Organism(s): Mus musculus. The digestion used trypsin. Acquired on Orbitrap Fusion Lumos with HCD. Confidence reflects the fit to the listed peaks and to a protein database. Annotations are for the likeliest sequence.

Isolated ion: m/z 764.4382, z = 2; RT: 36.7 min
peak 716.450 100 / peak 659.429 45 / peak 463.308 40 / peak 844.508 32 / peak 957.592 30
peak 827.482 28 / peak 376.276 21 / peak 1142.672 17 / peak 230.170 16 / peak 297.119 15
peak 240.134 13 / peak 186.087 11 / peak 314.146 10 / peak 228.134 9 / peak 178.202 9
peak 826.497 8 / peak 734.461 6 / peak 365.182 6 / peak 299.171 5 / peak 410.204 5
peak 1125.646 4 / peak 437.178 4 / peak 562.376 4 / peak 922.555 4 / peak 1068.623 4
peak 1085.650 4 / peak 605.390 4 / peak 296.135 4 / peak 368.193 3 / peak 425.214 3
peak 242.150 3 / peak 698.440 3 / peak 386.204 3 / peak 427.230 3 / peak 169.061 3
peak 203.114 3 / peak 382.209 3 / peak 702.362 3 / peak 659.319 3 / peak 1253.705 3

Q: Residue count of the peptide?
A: 13 residues long.

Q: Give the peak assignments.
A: 376.276 = y1+ +K[+229.1629], 463.308 = y2+ +S, 562.376 = y3+ +V, 659.429 = y4+ +P, 716.450 = y5+ +G, 844.508 = y6+ +Q, 957.592 = y7+ +L, 1085.650 = y8+ +Q, 1142.672 = y9+ +G, 386.204 = b4+, 698.440 = y5-H2O+, 826.497 = y6-H2O+, 827.482 = y6-NH3+, 1068.623 = y8-NH3+, 1125.646 = y9-NH3+, 1253.705 = y10-NH3+, 240.134 = b3-H2O+, 368.193 = b4-H2O+, 425.214 = b5-H2O+, 186.087 = internal-QG, 228.134 = internal-VQ, 242.150 = internal-QL, 299.171 = internal-GQL, 314.146 = internal-QGQ, 382.209 = internal-QGPV, 427.230 = internal-QGQL, 230.170 = whole tag

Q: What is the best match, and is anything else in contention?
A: GTVQGQLQGPVSK[+229.1629] (0.99)